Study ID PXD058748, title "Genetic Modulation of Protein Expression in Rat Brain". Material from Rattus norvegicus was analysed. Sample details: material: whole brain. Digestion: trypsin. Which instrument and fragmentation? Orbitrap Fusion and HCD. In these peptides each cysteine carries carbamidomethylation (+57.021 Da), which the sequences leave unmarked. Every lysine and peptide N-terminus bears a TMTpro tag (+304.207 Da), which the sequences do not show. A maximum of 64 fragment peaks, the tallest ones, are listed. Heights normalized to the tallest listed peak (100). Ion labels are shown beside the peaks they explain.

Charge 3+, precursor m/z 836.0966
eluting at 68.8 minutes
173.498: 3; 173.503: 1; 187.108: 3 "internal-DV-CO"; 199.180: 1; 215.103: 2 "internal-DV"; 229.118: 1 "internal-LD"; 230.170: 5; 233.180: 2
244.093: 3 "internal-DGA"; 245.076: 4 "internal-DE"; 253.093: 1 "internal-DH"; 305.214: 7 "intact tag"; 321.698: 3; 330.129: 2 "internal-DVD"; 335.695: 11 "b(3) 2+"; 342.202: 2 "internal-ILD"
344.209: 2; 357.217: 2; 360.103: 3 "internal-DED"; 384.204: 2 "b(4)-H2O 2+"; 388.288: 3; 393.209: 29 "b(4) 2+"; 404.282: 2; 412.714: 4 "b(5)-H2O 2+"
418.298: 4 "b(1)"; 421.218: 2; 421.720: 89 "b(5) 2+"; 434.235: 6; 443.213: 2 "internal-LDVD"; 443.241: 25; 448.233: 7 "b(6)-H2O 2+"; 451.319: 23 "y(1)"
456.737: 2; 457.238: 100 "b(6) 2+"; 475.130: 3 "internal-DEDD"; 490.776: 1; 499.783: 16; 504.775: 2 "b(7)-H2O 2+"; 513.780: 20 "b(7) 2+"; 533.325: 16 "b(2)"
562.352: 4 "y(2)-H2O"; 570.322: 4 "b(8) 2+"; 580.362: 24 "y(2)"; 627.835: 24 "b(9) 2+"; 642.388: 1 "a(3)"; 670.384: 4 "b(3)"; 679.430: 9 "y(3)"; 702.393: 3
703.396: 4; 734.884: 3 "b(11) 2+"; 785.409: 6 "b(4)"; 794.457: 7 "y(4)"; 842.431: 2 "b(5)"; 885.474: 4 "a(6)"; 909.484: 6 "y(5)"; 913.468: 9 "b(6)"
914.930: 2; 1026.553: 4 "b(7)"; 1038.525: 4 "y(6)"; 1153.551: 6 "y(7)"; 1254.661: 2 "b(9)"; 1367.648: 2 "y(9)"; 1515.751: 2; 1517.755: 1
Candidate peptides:
  LDHDGAILDVDEDDVEK: confident, 99%
Mods: only the fixed ones
Formula: C95[13C]14H174N22[15N]4O40
Share of listed intensity explained: 84%
Cleavages seen: 16 of 16
From protein: Unconventional myosin-XVIIIa (Myo18a, D3ZFD0)
Order taken from the database: none